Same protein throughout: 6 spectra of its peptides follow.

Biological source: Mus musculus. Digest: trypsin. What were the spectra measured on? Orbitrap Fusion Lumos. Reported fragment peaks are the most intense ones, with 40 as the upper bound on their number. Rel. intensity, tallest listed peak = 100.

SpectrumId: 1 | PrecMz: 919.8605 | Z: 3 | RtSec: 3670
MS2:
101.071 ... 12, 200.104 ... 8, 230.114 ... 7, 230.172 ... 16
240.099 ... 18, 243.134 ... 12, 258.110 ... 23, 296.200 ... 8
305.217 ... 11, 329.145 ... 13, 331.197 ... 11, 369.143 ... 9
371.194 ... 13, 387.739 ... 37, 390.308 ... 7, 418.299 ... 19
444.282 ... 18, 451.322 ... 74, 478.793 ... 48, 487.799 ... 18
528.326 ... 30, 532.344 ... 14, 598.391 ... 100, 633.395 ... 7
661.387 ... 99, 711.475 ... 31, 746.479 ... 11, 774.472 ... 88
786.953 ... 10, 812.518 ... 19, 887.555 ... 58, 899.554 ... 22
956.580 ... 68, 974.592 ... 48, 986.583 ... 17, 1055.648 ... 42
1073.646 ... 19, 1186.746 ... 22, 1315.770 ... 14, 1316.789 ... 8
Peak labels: 451.32 [y1], 598.39 [y2], 711.48 [y3], 812.52 [y4], 899.55 [y5], 986.58 [y6], 418.30 [b1], 532.34 [b2], 661.39 [b3], 774.47 [b4], 887.56 [b5], 974.59 [b6], 1073.65 [b7], 1186.75 [b8], 956.58 [b6-H2O], 1055.65 [b7-H2O], 390.31 [a1], 633.40 [a3], 746.48 [a4], 200.10 [internal AQ], 230.11 [internal EQ-CO], 240.10 [internal EQ-H2O], 243.13 [internal EI], 258.11 [internal EQ], 329.15 [internal QEA], 371.19 [internal LEQ], 101.07 [Q immonium], 305.22 [tag ion]
Peptide call: (+304.21)-INEILSVLEQEAQSSTLFK(+304.21)
Match confidence: confident, 99%

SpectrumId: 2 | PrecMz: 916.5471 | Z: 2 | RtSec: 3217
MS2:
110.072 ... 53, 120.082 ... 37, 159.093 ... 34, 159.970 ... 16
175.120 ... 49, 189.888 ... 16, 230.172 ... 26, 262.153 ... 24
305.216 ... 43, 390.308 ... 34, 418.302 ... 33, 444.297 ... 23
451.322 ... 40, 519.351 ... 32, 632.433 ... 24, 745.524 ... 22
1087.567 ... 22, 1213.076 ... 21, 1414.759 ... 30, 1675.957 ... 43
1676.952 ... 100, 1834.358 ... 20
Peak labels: 175.12 [y1], 444.30 [y4], 1087.57 [y9], 418.30 [b1], 519.35 [b2], 632.43 [b3], 745.52 [b4], 390.31 [a1], 159.09 [W immonium], 305.22 [tag ion]
Peptide call: (+304.21)-LTLLSNQWQGVIR
Match confidence: confident, 99%

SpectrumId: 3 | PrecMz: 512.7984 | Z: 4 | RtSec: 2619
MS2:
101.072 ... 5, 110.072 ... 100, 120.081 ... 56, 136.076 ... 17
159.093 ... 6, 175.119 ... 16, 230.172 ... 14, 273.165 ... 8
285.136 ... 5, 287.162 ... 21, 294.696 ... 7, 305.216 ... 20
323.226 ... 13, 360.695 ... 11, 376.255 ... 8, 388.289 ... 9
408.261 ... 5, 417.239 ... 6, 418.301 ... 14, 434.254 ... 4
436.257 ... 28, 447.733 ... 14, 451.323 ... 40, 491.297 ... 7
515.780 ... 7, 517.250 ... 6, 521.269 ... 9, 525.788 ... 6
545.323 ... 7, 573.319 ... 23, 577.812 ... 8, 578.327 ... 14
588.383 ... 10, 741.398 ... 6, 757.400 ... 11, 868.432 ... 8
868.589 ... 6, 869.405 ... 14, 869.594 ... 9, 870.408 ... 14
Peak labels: 451.32 [y1], 588.38 [y2], 294.70 [y2++], 436.26 [b1], 573.32 [b2], 287.16 [b2++], 360.70 [b3++], 417.24 [b4++], 515.78 [b6-H2O++], 408.26 [a1], 545.32 [a2], 285.14 [internal HF], 101.07 [Q immonium], 110.07 [H immonium], 120.08 [F immonium], 305.22 [tag ion]
Peptide call: (+304.21)-MHFLQSVLAEHK(+304.21)
Match confidence: confident, 99%

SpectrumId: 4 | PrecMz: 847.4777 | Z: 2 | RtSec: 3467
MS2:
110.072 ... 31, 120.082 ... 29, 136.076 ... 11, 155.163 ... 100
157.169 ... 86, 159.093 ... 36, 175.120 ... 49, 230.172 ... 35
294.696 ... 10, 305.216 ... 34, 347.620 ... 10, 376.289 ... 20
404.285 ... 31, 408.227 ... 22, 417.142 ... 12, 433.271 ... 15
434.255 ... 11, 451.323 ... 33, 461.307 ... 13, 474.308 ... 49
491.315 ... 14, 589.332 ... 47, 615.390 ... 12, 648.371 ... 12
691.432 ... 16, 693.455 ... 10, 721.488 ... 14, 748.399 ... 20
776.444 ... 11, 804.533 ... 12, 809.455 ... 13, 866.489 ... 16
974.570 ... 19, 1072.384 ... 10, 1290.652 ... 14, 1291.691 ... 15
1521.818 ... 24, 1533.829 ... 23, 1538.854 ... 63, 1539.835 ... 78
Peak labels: 175.12 [y1], 474.31 [y4], 589.33 [y5], 1290.65 [y11], 404.29 [b1], 491.32 [b2], 691.43 [b4], 376.29 [a1], 417.14 [internal WDD], 159.09 [W immonium], 305.22 [tag ion]
Peptide call: (+304.21)-VSLSIWDDVLSR
Match confidence: confident, 99%

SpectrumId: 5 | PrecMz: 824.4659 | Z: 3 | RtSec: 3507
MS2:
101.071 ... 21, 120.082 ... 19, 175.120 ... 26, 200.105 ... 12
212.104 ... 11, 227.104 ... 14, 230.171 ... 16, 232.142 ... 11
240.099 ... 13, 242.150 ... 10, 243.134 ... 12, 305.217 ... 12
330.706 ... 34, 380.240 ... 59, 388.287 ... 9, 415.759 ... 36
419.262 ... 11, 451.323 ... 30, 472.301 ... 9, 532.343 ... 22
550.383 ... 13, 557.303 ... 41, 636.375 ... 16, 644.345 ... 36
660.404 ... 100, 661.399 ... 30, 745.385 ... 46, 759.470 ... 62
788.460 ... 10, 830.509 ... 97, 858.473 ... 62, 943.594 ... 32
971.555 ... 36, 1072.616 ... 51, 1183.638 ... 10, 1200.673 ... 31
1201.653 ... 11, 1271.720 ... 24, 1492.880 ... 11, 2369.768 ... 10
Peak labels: 175.12 [y1], 232.14 [y2], 557.30 [y5], 644.35 [y6], 745.39 [y7], 858.47 [y8], 971.56 [y9], 419.26 [b1], 532.34 [b2], 660.40 [b3], 759.47 [b4], 830.51 [b5], 943.59 [b6], 1271.72 [b9], 1183.64 [y11-NH3], 200.11 [internal QA], 227.10 [internal PE], 242.15 [internal LQ], 243.13 [internal LE], 101.07 [Q immonium], 305.22 [tag ion]
Peptide call: (+304.21)-NLQVALEQAQTILTSPEVGR
Match confidence: confident, 99%

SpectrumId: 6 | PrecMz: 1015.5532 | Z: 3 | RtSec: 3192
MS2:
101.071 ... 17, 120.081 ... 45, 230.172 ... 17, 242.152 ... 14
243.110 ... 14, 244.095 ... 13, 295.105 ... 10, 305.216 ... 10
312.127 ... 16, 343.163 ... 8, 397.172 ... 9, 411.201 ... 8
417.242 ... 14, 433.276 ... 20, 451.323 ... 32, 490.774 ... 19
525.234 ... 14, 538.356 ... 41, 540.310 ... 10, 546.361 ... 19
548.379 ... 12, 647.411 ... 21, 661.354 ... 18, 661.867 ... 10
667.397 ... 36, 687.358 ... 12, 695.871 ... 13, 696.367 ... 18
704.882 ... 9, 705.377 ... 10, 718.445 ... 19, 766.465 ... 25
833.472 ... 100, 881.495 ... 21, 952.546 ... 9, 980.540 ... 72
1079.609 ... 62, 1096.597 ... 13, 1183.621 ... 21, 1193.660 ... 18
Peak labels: 451.32 [y1], 538.36 [y2], 667.40 [y3], 766.47 [y4], 881.50 [y5], 1096.60 [y7], 1183.62 [y8], 433.28 [b1], 546.36 [b2], 647.41 [b3], 718.45 [b4], 833.47 [b5], 980.54 [b6], 1079.61 [b7], 1193.66 [b8], 952.55 [a6], 242.15 [internal LQ], 243.11 [internal NQ], 244.10 [internal QD], 343.16 [internal QDV], 101.07 [Q immonium], 120.08 [F immonium], 305.22 [tag ion]
Peptide call: (+304.21)-QLTADFVNQSVLQISSQDVESK(+304.21)
Match confidence: confident, 99%

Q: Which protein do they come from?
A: Nesprin-1 (Syne1, Q6ZWR6).